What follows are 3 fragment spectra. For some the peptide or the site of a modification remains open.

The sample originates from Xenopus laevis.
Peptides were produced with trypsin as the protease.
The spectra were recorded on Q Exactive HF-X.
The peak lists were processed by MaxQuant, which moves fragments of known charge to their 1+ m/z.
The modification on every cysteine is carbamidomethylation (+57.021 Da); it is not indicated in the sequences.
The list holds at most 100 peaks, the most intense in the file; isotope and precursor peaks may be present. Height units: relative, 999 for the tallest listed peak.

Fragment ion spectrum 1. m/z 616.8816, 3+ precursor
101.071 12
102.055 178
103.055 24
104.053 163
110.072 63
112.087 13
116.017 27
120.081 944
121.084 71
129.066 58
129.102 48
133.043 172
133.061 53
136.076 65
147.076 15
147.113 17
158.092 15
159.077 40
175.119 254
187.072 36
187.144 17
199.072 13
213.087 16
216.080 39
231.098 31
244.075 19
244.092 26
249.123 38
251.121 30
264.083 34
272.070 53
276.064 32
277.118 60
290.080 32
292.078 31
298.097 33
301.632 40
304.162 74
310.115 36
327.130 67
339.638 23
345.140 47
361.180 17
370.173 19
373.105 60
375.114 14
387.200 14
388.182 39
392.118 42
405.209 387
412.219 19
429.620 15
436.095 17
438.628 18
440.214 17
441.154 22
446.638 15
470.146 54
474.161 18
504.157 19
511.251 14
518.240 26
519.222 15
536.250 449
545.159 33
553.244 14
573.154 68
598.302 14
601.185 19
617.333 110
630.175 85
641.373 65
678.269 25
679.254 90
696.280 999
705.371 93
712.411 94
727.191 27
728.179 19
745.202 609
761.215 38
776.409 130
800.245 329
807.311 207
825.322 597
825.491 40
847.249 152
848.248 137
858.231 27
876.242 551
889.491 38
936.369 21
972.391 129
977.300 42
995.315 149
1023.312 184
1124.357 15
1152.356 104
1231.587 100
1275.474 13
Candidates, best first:
1. DCCHGDMFECMTER picked at isotope +1 (confidence 99%)
Modifications: only the fixed ones; Calculated mass: 1846.6201 Da; Share of listed intensity explained: 77%; Order not fixed by the main ion series: D1-C2
Explained peaks: immonium E (102.055), immonium M (104.053), immonium H (110.072), immonium R-NH3 (112.087), immonium F (120.081), immonium F isotope (121.084), immonium C(cam) (133.043), y1-NH3 (158.092), y1 (175.119), internal TE-H2O (213.087), internal TE (231.098), internal FE-CO (249.123), internal CM-CO (264.083), internal EC-H2O (272.070), b2 (276.064), internal FE (277.118), internal EC (290.080), internal CM (292.078), internal CH (298.097), y2 (304.162), internal HGD (310.115), y5-H2O++ (339.638), b6++ (373.105), y3-H2O (387.200), y3-NH3 (388.182), y3 (405.209), b7-H2O++ (429.620), b3 (436.095), b7++ (438.628), internal HGDM (441.154), internal CHGD (470.146), y4-H2O (518.240), y4-NH3 (519.222), y4 (536.250), a4 (545.159), b4 (573.154), b5 (630.175), y5-H2O (678.269), y5-NH3 (679.254), y5 (696.280), b6-H2O (727.191), b6 (745.202), y6-H2O (807.311), y6 (825.322), a7 (848.248), b7-H2O (858.231), b7 (876.242), y7 (972.391), a8 (995.315), b8 (1023.312), a9 (1124.357), b9 (1152.356), y10 (1275.474)

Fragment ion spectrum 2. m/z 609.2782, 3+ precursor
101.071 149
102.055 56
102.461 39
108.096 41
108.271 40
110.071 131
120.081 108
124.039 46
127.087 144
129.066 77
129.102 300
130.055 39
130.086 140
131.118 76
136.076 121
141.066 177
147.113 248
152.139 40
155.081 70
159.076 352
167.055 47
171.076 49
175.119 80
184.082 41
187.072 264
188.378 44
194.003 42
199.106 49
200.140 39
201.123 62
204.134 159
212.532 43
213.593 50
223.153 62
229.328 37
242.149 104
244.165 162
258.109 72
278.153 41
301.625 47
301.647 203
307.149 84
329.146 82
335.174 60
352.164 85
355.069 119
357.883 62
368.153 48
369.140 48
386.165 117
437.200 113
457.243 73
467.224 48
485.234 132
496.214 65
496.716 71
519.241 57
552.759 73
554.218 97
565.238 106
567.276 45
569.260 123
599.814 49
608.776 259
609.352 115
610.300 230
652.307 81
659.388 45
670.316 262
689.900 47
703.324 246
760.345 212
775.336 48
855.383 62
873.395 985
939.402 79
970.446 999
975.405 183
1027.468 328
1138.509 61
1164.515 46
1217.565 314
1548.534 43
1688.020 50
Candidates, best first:
1. GEP[+15.9949]GSAGVQGPP[+15.9949]GPSGEEGK (confidence 35%)
Explained peaks: immonium Q (101.071), immonium E (102.055), internal GP-CO (127.087), internal AG (129.066), y1-H2O (129.102), y1-NH3 (130.086), y1 (147.113), internal GP (155.081), a2 (159.076), internal P[+15.9949]G (171.076), b2 (187.072), y2 (204.134), internal P[+15.9949]GS (258.109), internal P[+15.9949]GSA (329.146), y7++ (352.164), internal P[+15.9949]GSAG (386.165), y9++ (437.200), internal P[+15.9949]GSAGV (485.234), y5 (519.241), b7-H2O (554.218), y12-H2O++ (569.260), y7 (703.324), y8 (760.345), y9-H2O (855.383), y9 (873.395), y10 (970.446), y11 (1027.468), y12-NH3 (1138.509)

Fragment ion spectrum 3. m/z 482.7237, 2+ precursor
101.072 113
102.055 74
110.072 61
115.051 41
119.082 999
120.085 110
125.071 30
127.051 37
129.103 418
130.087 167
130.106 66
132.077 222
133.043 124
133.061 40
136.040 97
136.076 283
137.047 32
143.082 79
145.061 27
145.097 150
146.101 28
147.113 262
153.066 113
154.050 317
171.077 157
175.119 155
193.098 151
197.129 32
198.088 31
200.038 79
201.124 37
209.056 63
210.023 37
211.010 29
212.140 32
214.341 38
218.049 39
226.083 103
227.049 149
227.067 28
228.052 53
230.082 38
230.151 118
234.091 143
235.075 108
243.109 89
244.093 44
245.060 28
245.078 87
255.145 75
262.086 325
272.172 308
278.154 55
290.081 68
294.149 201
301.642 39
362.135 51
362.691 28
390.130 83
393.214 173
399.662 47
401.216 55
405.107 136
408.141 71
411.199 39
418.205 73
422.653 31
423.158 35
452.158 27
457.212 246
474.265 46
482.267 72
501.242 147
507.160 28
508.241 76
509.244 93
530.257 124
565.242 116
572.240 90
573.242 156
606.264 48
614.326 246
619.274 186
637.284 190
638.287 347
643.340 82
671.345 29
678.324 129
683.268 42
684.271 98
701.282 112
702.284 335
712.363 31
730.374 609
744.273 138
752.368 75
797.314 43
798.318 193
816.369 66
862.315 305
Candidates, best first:
1. SM[+15.9949]SLEEPR (confidence 90%)
Modifications: oxidation on M2; Calculated mass: 963.4331 Da; Share of listed intensity explained: 15%; Termini: one end was not made by the enzyme; Order not fixed by the main ion series: S1-M2
Explained peaks: immonium E (102.055), b2-CH4SO (171.077), y1 (175.119), b2 (235.075), y2-NH3 (255.145), y2 (272.172), y3 (401.216), y4 (530.257), y5 (643.340), y6-H2O (712.363), y6 (730.374)